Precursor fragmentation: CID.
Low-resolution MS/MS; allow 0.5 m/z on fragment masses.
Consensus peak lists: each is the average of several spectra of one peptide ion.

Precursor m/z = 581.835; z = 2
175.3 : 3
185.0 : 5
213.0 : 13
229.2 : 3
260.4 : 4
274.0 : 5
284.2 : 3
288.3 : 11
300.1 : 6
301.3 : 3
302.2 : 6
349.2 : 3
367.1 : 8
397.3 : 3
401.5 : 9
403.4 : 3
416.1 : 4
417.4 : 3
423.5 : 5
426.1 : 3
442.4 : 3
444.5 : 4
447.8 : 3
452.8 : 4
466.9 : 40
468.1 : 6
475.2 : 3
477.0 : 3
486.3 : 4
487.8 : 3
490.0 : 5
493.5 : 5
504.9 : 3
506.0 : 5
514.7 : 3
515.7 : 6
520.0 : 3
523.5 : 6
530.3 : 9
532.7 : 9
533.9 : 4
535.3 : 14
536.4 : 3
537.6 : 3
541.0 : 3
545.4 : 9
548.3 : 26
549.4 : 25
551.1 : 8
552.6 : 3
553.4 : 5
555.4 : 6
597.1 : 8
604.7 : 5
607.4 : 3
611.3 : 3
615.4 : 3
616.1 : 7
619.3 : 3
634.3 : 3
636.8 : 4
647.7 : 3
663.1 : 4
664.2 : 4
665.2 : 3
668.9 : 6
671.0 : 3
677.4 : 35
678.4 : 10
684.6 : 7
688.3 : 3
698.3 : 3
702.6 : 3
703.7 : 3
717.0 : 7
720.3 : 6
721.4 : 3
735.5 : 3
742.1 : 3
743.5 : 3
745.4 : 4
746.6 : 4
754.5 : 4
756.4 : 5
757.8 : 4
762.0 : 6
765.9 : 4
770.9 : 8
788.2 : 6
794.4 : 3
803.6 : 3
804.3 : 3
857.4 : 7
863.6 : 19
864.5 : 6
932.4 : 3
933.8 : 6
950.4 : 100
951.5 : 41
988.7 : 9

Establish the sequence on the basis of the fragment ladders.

For precursor m/z 581.835 and charge 2+: neutral mass 1161.655 Da.

y series, reading in from the C-terminus, initial value water plus a proton (19.018):
y2 288.3: +269.3 = perhaps L/I + R (order unknown)
y3 401.5: +113.2 = L/I
y4 548.3: +146.8 = F
y5 677.4: +129.1 = E
y6 863.6: +186.2 = W
y7 950.4: +86.8 = S
Delta (MH+ - last y): 212.3 = perhaps D + P, or L/I + V (order unknown)

Reading from the N-terminal end, the b series starts at a proton (1.007):
b2 213.0: +212.0 = perhaps D + P, or L/I + V (order unknown)
b3 300.1: +87.1 = S
b4 486.3: +186.2 = W
b5 615.4: +129.1 = E
b ion 988.7: +373.3 = a gap of unknown composition
Last b ion to MH+ minus water: 156.0 = R

Across the two ladders, b 988.7 to the complement of y 288.3: 113.3 = L/I

These singly charged ions give only part of the sequence: {212.0}SWEFLLR. Read L as L or I.

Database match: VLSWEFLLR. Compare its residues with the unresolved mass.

The gap of 212.0 is VL, calculated 212.152.
Total: 1161.655 Da calculated, 1161.655 Da from the precursor.

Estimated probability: 0.99
Interpreted peaks: 950.4 (y7), 951.5 (y7 13C), 466.9 (y7-H2O++), 677.4 (y5), 548.3 (y4), 863.6 (y6), 213.0 (b2), 288.3 (y2), 678.4 (y5 13C), 532.7 (y8++), 988.7 (b8), 401.5 (y3), 530.3 (y4-H2O), 300.1 (b3), 864.5 (y6 13C), 486.3 (b4), 615.4 (b5)